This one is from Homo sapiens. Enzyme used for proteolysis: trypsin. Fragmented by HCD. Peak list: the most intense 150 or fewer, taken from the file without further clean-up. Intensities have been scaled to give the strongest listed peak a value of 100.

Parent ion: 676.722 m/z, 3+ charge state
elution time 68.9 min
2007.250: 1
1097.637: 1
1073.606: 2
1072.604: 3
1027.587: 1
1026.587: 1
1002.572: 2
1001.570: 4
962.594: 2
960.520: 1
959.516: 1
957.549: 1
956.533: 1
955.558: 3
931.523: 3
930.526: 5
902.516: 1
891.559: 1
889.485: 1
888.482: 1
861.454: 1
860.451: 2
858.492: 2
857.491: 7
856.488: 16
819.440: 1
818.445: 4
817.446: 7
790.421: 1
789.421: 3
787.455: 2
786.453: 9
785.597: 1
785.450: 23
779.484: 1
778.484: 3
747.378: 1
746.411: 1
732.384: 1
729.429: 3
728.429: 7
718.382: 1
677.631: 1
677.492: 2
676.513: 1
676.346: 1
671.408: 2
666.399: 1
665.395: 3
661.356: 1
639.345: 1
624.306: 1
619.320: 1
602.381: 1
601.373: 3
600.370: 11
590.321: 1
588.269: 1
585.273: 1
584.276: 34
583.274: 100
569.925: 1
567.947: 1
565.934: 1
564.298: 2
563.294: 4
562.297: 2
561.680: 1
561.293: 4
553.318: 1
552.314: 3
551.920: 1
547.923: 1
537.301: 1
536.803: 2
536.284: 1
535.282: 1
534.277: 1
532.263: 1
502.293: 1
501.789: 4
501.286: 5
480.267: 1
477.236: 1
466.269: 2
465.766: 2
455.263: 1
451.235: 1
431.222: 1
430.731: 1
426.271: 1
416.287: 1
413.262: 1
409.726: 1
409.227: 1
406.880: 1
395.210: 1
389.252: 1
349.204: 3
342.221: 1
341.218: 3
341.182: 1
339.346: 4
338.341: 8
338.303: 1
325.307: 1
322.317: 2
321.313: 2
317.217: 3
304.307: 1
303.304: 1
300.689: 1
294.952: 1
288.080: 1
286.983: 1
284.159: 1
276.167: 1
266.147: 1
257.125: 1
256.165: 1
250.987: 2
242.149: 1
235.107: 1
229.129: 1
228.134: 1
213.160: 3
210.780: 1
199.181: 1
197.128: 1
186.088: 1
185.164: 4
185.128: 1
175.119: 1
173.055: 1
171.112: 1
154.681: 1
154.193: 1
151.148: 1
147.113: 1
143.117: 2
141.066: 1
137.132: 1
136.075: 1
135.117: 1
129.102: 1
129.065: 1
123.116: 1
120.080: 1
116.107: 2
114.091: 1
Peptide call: LVQIEYALAAVAGGAPSVGIK at M+1
Match probability: 0.90
Modified residues: none | Explained intensity: 37% | Species: Homo sapiens | Stretches of unproven order: L1-V2, I4-Y6, P16-S17, G19-I20
Assignments:
129.102  y1-H2O
136.075  immonium Y
147.113  y1
185.164  a2
186.088  int. AGG
213.160  b2
228.134  int. VAG
242.149  int. AAV
256.165  int. ALA
257.125  int. AGGA
266.147  int. PSV-H2O
284.159  int. PSV
300.689  y6++
317.217  y3
341.182  int. PSVG
341.218  b3
342.221  b3 M+1
416.287  y4
477.236  int. IEYA
600.370  y6
601.373  y6 M+1
602.381  y6 M+2
671.408  y7
728.429  y8
729.429  y8 M+1
746.411  b6
785.450  y9
786.453  y9 M+1
787.455  y9 M+2
817.446  b7
818.445  b7 M+1
856.488  y10
857.491  y10 M+1
858.492  y10 M+2
930.526  b8
931.523  b8 M+1
955.558  y11
1001.570  b9
1002.572  b9 M+1
1026.587  y12
1027.587  y12 M+1
1072.604  b10
1073.606  b10 M+1
1097.637  y13